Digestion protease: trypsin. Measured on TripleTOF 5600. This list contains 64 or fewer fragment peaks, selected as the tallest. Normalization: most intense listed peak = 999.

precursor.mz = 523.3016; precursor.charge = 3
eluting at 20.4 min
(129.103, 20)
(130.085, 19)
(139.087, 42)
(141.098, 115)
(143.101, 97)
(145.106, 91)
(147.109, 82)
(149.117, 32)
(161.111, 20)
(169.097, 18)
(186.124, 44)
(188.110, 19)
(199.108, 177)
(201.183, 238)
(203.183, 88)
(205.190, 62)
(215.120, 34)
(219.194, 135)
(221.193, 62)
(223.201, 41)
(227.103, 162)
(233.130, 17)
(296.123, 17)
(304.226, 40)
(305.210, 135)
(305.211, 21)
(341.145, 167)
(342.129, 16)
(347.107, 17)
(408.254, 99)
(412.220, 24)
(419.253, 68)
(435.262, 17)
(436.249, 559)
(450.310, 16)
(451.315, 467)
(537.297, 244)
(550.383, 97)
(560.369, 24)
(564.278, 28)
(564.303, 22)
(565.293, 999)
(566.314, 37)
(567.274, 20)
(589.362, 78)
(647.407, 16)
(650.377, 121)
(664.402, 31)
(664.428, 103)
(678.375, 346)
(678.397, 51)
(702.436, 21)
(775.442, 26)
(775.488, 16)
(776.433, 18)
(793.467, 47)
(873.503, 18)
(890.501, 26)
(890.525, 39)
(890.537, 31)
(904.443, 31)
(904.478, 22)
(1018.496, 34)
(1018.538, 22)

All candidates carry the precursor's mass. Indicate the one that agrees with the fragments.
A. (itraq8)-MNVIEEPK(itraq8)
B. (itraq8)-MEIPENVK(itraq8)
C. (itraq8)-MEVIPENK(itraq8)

Choice B, (itraq8)-MEIPENVK(itraq8). Totals of matched b and y ions: 2 for A, 10 for B and 3 for C.

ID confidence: 0.99
Annotation:
565.293 b2
436.249 b1
451.315 y1
678.375 b3
537.297 a2
199.108 int(PE-CO)
341.145 int(PEN)
227.103 int(PE)
650.377 a3
664.428 y3
408.254 a1
550.383 y2
793.467 y4
890.525 y5
1018.496 b6
775.442 b4
904.478 b5
305.211 tag ion
776.433 y4-NH3
873.503 y5-NH3
647.407 y3-NH3